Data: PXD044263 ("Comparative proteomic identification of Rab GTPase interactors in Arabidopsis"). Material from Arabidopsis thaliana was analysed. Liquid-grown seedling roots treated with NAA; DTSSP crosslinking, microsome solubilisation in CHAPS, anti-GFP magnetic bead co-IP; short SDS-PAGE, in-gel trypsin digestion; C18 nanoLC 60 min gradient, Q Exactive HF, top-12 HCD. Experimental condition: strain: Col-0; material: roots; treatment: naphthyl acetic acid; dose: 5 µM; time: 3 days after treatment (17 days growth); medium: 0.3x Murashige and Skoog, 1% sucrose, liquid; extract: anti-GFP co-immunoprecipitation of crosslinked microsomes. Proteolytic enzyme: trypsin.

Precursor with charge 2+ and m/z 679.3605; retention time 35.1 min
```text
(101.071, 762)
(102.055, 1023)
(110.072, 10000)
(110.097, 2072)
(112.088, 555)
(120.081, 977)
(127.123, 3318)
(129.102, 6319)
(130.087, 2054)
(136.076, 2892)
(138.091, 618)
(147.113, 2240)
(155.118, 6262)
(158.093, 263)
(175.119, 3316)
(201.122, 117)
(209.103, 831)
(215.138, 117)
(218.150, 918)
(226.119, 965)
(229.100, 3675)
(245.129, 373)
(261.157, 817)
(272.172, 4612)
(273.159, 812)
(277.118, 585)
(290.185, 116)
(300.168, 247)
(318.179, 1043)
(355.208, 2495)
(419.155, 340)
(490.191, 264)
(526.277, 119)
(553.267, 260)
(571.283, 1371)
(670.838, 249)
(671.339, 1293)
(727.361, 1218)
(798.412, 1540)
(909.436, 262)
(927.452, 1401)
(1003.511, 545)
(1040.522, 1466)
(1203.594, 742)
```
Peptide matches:
  (+26.02)-KYIEAGVSEHAK - 90%
Monoisotopic mass: 1356.7038 Da | Mass error: +2.0 ppm | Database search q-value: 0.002 | Stretches of unproven order: A5-V7, S8-E9
Fragment assignments:
110.072	H immonium
129.102	y1-H2O
155.118	b1
127.123	a1
136.076	Y immonium
355.208	y3
147.113	y1
130.087	y1-NH3
798.412	y8
1040.522	y10
927.452	y9
571.283	y5
671.339	b6-NH3
318.179	b2
102.055	E immonium
218.150	y2
209.103	internal HA
1203.594	y11
1003.511	b9
909.436	y9-H2O
553.267	y5-H2O
670.838	precursor-NH3++
300.168	b2-H2O
201.122	y2-NH3
290.185	a2